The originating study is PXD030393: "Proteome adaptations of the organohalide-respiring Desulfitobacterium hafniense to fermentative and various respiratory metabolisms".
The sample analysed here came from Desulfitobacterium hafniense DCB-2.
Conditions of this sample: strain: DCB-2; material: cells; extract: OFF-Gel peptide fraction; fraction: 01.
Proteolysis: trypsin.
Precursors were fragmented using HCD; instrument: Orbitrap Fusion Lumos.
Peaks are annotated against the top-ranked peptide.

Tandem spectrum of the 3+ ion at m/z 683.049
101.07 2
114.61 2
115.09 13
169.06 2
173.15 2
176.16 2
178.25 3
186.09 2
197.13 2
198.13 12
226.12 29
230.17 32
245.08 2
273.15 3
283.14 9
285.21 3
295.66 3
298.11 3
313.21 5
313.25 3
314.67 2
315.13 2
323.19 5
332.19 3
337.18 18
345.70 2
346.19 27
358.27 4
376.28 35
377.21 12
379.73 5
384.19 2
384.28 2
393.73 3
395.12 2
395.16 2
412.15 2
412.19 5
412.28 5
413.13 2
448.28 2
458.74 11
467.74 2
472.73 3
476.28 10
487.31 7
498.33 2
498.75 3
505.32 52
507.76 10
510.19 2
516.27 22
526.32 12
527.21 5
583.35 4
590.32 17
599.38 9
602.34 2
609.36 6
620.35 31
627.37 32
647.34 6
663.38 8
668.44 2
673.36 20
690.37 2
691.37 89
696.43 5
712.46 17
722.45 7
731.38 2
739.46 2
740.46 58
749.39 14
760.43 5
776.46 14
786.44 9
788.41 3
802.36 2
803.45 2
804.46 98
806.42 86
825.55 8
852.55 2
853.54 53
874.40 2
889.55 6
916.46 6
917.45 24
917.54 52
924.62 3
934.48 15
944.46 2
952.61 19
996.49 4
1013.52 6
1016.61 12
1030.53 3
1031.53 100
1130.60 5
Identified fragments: 376.28 (y1 +K(tmt)); 505.32 (y2 +E); 620.35 (y3 +D); 749.39 (y4 +E); 806.42 (y5 +G); 934.48 (y6 +Q); 467.74 (y6^2); 1031.53 (y7 +P); 516.27 (y7^2); 1130.60 (y8 +V); 377.21 (b1 +(tmt)-M(ox)); 476.28 (b2 +V); 590.32 (b3 +N); 691.37 (b4 +T); 804.46 (b5 +L); 917.54 (b6 +I); 1016.61 (b7 +V); 358.27 (y1-H2O); 487.31 (y2-H2O); 602.34 (y3-H2O); 731.38 (y4-H2O); 788.41 (y5-H2O); 916.46 (y6-H2O); 917.45 (y6-NH3); 458.74 (y6-H2O^2); 1013.52 (y7-H2O); 507.76 (y7-NH3^2); 412.28 (b2-CH4SO); 526.32 (b3-CH4SO); 627.37 (b4-CH4SO); 673.36 (b4-H2O); 740.46 (b5-CH4SO); 786.44 (b5-H2O); 853.54 (b6-CH4SO); 952.61 (b7-CH4SO); 448.28 (a2); 663.38 (a4); 776.46 (a5); 889.55 (a6); 186.09 (int QG); 197.13 (int VP); 198.13 (int PQ-CO); 226.12 (int PQ); 245.08 (int ED); 283.14 (int PQG); 315.13 (int QGE); 412.19 (int PQGE); 527.21 (int PQGED); 101.07 (Imm-Q); 230.17 (whole tag)
Sequence: (tmt)-M(ox)VNTLIVPQGEDEK(tmt) (confidence 99%)
Mods: a TMT 6/10/11-plex tag on the N-terminus, oxidation on M1 and a TMT 6/10/11-plex tag on K14 | Chemical formula: C83[13C]8H153N19[15N]2O29S | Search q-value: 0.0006 | Protein: 3-dehydroquinate synthase (aroB, B8FQ90) | Residues: 63-76 | Peptide ends: one end was not made by the enzyme | Order not shown by the fragments: none